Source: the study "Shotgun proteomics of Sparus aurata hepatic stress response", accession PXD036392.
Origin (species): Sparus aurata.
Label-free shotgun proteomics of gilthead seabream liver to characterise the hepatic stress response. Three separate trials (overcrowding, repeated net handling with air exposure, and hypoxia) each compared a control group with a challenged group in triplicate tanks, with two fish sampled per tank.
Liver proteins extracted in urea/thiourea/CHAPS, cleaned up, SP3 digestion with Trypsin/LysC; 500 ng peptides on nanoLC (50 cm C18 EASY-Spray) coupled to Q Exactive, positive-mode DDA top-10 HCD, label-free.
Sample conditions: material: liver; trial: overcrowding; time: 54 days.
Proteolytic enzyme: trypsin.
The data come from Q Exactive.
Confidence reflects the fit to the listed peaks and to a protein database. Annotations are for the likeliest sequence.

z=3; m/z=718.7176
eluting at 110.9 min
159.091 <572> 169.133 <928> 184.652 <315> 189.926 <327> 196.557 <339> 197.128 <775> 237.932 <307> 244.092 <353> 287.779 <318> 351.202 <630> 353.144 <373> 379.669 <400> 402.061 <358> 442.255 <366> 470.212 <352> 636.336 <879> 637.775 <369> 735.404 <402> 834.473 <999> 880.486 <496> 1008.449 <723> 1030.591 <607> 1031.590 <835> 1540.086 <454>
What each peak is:
* 351.202 = y3
* 636.336 = y6
* 735.404 = y7
* 834.473 = y8
* 1030.591 = y10
* 1008.449 = b9-NH3
* 470.212 = int. QHFG
Leading candidate: QIENAQHFGVPVVVAVN[Deamidated]GFK (probable, 90%)
Elemental formula: C99H152N26O28 | Error: +1.9 ppm | Explained intensity: 37% | Organism: Sparus aurata | Measured neutral mass: 2153.131 Da